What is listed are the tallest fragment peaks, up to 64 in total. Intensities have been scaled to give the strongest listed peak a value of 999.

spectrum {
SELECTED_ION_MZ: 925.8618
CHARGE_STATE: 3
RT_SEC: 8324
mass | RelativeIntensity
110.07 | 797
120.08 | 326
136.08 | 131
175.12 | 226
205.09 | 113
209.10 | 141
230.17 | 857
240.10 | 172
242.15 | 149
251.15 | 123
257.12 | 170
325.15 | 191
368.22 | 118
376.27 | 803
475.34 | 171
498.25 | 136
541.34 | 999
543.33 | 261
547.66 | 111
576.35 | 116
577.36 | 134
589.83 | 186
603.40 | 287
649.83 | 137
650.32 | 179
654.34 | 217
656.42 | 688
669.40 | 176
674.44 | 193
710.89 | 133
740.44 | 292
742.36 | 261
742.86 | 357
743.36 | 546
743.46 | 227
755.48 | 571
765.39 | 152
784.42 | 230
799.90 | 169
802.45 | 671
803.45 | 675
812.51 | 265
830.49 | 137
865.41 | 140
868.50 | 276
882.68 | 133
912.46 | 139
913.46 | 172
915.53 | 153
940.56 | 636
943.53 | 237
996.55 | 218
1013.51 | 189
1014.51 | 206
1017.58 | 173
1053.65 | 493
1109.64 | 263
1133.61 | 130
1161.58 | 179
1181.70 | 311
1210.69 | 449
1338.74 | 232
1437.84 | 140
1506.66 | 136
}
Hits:
#1 (+229.16)-ALELVGQLQQQQTLQQAQPGLVR (0.99)
Modifications: a TMT 6/10/11-plex tag on the N-terminus | Molecular formula: C118[13C]4H208N35[15N]O37 | Precursor error: +1.1 ppm | Share of listed intensity explained: 40% | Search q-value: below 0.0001 | Protein's organism: Felis catus | Order not fixed by the main ion series: A1-E3, P19-V22
Assigned peaks:
* 541.34 = y(5)+
* 230.17 = whole tag
* 656.42 = b(4)+
* 940.56 = b(7)+
* 755.48 = b(5)+
* 1053.65 = b(8)+
* 1210.69 = y(11)+
* 1181.70 = b(9)+
* 740.44 = y(7)+
* 868.50 = y(8)+
* 812.51 = b(6)+
* 1109.64 = y(10)+
* 543.33 = b(3)+
* 1338.74 = y(12)+
* 175.12 = y(1)+
* 996.55 = y(9)+
* 669.40 = y(6)+

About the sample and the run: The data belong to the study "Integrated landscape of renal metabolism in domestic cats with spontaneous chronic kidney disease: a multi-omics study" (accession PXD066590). Sample: Felis catus. Experimental condition: material: kidney cortex. Digestion protease: trypsin. Which instrument? Orbitrap Fusion Lumos.